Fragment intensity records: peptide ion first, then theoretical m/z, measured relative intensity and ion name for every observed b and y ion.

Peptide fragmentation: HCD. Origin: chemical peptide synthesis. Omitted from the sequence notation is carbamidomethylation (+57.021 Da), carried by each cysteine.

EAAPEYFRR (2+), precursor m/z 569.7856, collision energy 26
pic 175.119 / 29 "y1"
pic 201.087 / 25 "b2"
pic 272.124 / 10 "b3"
pic 321.180 / 13 "y4^2"
pic 331.220 / 3 "y2"
pic 434.227 / 83 "y6^2"
pic 469.746 / 46 "y7^2"
pic 498.219 / 6 "b5"
pic 505.264 / 100 "y8^2"
pic 641.352 / 12 "y4"
pic 867.447 / 28 "y6"
pic 938.484 / 4 "y7"
pic 964.452 / 23 "b8"

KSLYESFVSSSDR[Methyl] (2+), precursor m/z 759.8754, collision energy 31
pic 189.135 / 47 "y1"
pic 216.134 / 9 "b2"
pic 329.218 / 8 "b3"
pic 406.201 / 6 "y7^2"
pic 478.226 / 17 "y4"
pic 492.282 / 7 "b4"
pic 565.258 / 52 "y5"
pic 621.324 / 18 "b5"
pic 664.326 / 40 "y6"
pic 708.356 / 6 "b6"
pic 811.394 / 42 "y7"
pic 898.427 / 100 "y8"
pic 954.493 / 21 "b8"
pic 1027.469 / 78 "y9"
pic 1190.532 / 85 "y10"
pic 1303.616 / 42 "y11"
pic 1330.616 / 6 "b12"
pic 1390.649 / 64 "y12"

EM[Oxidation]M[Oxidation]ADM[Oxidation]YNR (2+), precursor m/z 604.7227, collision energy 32
pic 175.119 / 32 "y1"
pic 277.085 / 24 "b2"
pic 289.162 / 36 "y2"
pic 393.166 / 4 "y6^2"
pic 424.121 / 6 "b3"
pic 452.225 / 49 "y3"
pic 466.684 / 19 "y7^2"
pic 540.201 / 10 "y8^2"
pic 599.261 / 52 "y4"
pic 714.288 / 99 "y5"
pic 785.325 / 100 "y6"
pic 932.360 / 48 "y7"

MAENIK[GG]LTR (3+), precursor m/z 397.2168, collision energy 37
pic 175.119 / 40 "y1"
pic 203.085 / 16 "b2"
pic 276.167 / 42 "y2"
pic 332.127 / 8 "b3"
pic 372.740 / 3 "y5^2"
pic 389.251 / 100 "y3"
pic 446.170 / 5 "b4"
pic 559.254 / 3 "b5"
pic 631.389 / 44 "y4"
pic 744.473 / 18 "y5"
pic 858.516 / 18 "y6"

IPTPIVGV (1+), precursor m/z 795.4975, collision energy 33
pic 118.086 / 1 "y1"
pic 175.108 / 4 "y2"
pic 211.144 / 100 "b2"
pic 274.176 / 32 "y3"
pic 312.192 / 46 "b3"
pic 387.260 / 3 "y4"
pic 409.245 / 46 "b4"
pic 484.313 / 95 "y5"
pic 522.329 / 34 "b5"
pic 585.361 / 8 "y6"
pic 621.397 / 21 "b6"
pic 678.419 / 4 "b7"
pic 682.413 / 13 "y7"

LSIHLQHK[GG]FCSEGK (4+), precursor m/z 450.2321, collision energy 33
pic 147.113 / 35 "y1"
pic 201.123 / 27 "b2"
pic 204.134 / 82 "y2"
pic 333.177 / 8 "y3"
pic 420.209 / 36 "y4"
pic 451.266 / 20 "b4"
pic 485.227 / 15 "y7^2"
pic 495.574 / 100 "y11^3"
pic 533.268 / 22 "y12^3"
pic 553.756 / 25 "y8^2"
pic 562.279 / 43 "y13^3"
pic 564.350 / 4 "b5"
pic 580.240 / 58 "y5"
pic 674.327 / 51 "y10^2"
pic 727.308 / 79 "y6"
pic 742.857 / 98 "y11^2"
pic 969.446 / 26 "y7"
pic 1106.505 / 11 "y8"
pic 1234.563 / 4 "y9"

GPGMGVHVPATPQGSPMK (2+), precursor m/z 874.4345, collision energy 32
pic 147.113 / 7 "y1"
pic 155.081 / 2 "b2"
pic 212.103 / 3 "b3"
pic 278.153 / 3 "y2"
pic 343.143 / 2 "b4"
pic 375.206 / 26 "y3"
pic 400.165 / 2 "b5"
pic 462.238 / 3 "y4"
pic 499.233 / 5 "b6"
pic 519.260 / 8 "y5"
pic 551.279 / 2 "b12^2"
pic 625.322 / 3 "y12^2"
pic 636.292 / 26 "b7"
pic 703.366 / 2 "y14^2"
pic 735.361 / 58 "b8"
pic 744.371 / 35 "y7"
pic 797.397 / 4 "y16^2"
pic 801.382 / 2 "b17^2"
pic 845.419 / 6 "y8"
pic 845.924 / 2 "y17^2"
pic 903.451 / 3 "b10"
pic 916.456 / 3 "y9"
pic 1004.498 / 10 "b11"
pic 1013.508 / 100 "y10"
pic 1112.577 / 18 "y11"
pic 1229.609 / 3 "b13"
pic 1249.636 / 16 "y12"
pic 1348.704 / 2 "y13"
pic 1373.663 / 8 "b15"
pic 1405.726 / 3 "y14"

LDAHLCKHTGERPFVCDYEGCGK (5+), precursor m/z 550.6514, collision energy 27
pic 204.134 / 8 "y2"
pic 229.118 / 3 "b2"
pic 364.165 / 4 "y3"
pic 421.186 / 48 "y4"
pic 437.214 / 3 "b4"
pic 550.229 / 33 "y5"
pic 554.944 / 3 "b14^3"
pic 587.967 / 18 "b15^3"
pic 637.942 / 3 "y16^3"
pic 641.310 / 14 "b16^3"
pic 679.652 / 100 "b17^3"
pic 713.292 / 7 "y6"
pic 734.007 / 9 "b18^3"
pic 771.678 / 4 "y19^3"
pic 828.319 / 2 "y7"
pic 837.356 / 2 "y14^2"
pic 881.446 / 2 "b15^2"
pic 887.880 / 3 "y15^2"
pic 1018.975 / 9 "b17^2"

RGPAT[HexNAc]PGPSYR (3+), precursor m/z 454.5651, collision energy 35
pic 175.119 / 76 "y1"
pic 214.130 / 16 "b2"
pic 261.637 / 11 "y4^2"
pic 338.182 / 11 "y2"
pic 338.674 / 13 "y6^2"
pic 382.220 / 36 "b4"
pic 425.214 / 7 "y3"
pic 522.267 / 32 "y4"
pic 579.289 / 46 "y5"
pic 676.341 / 100 "y6"